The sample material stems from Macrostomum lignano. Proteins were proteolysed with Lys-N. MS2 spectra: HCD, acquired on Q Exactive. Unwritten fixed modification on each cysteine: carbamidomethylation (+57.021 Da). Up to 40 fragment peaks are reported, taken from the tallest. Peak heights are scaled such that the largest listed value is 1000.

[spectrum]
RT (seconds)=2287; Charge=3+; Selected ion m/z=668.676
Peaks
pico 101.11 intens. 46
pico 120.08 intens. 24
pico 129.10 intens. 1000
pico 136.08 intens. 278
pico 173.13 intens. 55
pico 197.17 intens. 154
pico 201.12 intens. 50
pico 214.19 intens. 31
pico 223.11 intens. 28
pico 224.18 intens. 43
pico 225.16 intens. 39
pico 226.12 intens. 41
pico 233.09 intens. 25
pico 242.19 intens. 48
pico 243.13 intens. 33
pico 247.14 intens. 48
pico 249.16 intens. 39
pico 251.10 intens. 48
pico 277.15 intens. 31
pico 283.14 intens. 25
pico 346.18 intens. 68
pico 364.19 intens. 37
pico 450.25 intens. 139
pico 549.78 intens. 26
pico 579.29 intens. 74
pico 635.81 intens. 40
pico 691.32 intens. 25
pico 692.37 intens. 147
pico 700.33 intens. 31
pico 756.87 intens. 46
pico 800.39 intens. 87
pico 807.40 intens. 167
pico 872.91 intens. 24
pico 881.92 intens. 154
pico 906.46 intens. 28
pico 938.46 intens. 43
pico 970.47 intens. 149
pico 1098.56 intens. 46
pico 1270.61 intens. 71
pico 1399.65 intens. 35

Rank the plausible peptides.
KIYSLEGDKYDLEQRF, firm, 99%

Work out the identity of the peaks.
a1 = 101.11, Imm-F = 120.08, Imm-Y = 136.08, int SL-CO = 173.13, int SL = 201.12, a2 = 214.19, int YS-CO = 223.11, b2-H2O = 224.18, b2-NH3 = 225.16, int YS-H2O = 233.09, b2 = 242.19, int LE = 243.13, int IY-CO = 249.16, int YS = 251.10, int IY = 277.15, int IYS-H2O = 346.18, int IYS = 364.19, y3 = 450.25, y8²⁺ = 549.78, y4 = 579.29, y10²⁺ = 635.81, y11-H2O²⁺ = 691.32, y5 = 692.37, y11²⁺ = 700.33, y12²⁺ = 756.87, y13²⁺ = 800.39, y6 = 807.40, y14-H2O²⁺ = 872.91, y14²⁺ = 881.92, b8 = 906.46, y15²⁺ = 938.46, y7 = 970.47, y8 = 1098.56, y10 = 1270.61, y11 = 1399.65

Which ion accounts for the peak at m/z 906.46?
m/z 906.46 represents b8, namely the first 8 residues (KIYSLEGD), charge 1+.